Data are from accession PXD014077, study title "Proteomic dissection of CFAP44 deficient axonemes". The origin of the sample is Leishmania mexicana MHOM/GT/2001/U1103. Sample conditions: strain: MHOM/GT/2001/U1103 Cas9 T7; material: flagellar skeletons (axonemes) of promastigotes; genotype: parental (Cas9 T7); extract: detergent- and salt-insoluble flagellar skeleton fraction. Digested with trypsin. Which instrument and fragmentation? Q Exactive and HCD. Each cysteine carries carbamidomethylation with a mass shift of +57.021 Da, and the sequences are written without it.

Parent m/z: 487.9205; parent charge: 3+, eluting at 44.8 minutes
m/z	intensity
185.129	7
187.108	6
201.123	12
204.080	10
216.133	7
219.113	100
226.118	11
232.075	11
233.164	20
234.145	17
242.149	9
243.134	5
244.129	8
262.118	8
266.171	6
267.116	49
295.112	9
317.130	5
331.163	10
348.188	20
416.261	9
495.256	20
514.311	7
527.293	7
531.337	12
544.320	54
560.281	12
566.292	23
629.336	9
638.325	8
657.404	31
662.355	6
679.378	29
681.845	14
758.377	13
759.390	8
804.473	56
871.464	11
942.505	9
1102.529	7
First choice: VSGVCALEDSLRR - 0.90
Monoisotopic mass: 1460.7406 Da; Precursor mass error: -0.6 ppm; Matched intensity: 22%; Bonds covered: 5 of 12; Species: Leishmania mexicana; Order taken from the database: C5-D9, S10-R13
Peak identities: [(531.337, "y4"), (266.171, "y4^2+"), (560.281, "y9^2+"), (638.325, "y11^2+ +GV"), (681.845, "y12^2+ +S"), (187.108, "b2 +VS"), (244.129, "b3 +G"), (514.311, "y4-NH3"), (629.336, "y5-NH3"), (758.377, "y6-NH3"), (871.464, "y7-NH3"), (942.505, "y8-NH3"), (1102.529, "y9-NH3"), (226.118, "b3-H2O"), (216.133, "a3"), (317.130, "int GVC")]